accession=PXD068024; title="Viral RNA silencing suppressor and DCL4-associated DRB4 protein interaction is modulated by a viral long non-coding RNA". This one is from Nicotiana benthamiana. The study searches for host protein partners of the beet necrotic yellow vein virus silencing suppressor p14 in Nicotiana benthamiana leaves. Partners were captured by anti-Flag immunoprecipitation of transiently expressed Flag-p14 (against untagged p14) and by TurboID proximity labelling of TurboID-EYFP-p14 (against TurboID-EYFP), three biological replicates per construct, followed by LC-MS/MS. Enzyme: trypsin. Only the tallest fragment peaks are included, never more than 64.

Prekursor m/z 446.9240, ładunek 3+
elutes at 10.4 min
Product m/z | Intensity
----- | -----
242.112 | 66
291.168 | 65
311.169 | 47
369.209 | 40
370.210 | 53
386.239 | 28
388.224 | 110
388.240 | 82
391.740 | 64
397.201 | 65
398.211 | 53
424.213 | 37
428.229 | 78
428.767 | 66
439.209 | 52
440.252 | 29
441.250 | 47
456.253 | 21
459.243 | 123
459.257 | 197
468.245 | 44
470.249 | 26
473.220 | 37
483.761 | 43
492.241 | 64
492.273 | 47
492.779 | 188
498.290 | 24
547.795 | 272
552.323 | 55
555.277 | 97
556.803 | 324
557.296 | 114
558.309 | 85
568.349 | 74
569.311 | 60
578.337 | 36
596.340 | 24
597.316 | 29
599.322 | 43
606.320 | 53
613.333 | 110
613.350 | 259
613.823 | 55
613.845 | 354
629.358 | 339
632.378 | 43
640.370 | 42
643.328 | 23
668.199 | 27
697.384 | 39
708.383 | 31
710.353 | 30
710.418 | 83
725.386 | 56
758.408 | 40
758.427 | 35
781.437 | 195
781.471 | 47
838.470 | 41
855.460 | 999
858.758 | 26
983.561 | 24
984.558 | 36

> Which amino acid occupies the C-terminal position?
K, that is, lysine.

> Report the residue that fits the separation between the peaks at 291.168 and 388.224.
Spacing 97.056 -> proline (P), residue mass 97.053.

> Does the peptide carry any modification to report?
No, none.

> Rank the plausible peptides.
IIEKPEAVAPGSK
Match probability: 0.99
Other contenders: n/a

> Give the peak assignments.
242.112 is PGS internal, 291.168 is y3, 370.210 is y4-H2O, 388.224 is y4, 428.229 is y9 2+, 441.250 is precursor-NH3 3+, 459.257 is y5, 468.245 is PEAVA internal, 483.761 is y10-NH3 2+, 492.273 is y10 2+, 547.795 is y11-H2O 2+, 556.803 is y11 2+, 613.350 is y12 2+, 629.358 is y7, 710.418 is b6, 758.408 is y8, 781.437 is b7, 855.460 is y9, 983.561 is y10

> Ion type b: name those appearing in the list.
b6 and b7.